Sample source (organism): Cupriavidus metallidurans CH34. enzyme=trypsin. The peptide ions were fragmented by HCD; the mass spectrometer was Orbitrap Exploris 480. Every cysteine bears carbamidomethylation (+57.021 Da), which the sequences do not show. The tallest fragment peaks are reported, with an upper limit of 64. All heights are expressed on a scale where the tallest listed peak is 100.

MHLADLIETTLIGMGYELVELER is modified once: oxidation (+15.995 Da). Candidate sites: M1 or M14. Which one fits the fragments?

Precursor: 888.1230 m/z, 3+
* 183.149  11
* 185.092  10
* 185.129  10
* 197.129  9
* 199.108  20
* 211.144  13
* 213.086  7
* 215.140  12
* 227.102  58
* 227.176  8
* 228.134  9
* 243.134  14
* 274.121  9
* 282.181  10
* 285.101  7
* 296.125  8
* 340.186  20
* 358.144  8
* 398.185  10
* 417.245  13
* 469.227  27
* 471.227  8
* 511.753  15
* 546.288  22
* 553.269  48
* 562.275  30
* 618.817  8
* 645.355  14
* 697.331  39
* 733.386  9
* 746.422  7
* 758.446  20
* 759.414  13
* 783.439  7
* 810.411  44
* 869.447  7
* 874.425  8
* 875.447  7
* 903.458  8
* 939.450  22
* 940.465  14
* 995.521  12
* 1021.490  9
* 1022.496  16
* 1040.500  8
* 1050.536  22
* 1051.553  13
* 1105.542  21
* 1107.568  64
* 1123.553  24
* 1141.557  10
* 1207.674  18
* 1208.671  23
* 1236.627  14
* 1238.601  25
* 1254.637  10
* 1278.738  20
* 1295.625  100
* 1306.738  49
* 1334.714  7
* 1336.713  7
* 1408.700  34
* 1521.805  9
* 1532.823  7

A modification at M1 accounts for b6 at 697.331, b7 at 810.411 and y11 at 1295.625, whereas one at M14 does not. M1 is the site: M[Oxidation]HLADLIETTLIGMGYELVELER.

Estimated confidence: 0.99
Peak labels: y3 (417.245); y4 (546.288); y5 (645.355); y6 (758.446); y8 (1050.536); y9 (1107.568); y10 (1238.601); y11 (1295.625); y12 (1408.700); y13 (1521.805); b2 (285.101); b3 (398.185); b4 (469.227); b6 (697.331); b7 (810.411); b8 (939.450); b9 (1040.500); b10 (1141.557); b11 (1254.637); b20^2 (1123.553); b7-CH4SO (746.422); b9-H2O (1022.496); b9-H2O^2 (511.753); b10-H2O^2 (562.275); b11-H2O (1236.627); b11-H2O^2 (618.817); int LA (185.129); int TL-H2O (197.129); int TL (215.140); int LI (227.176); int IE (243.134)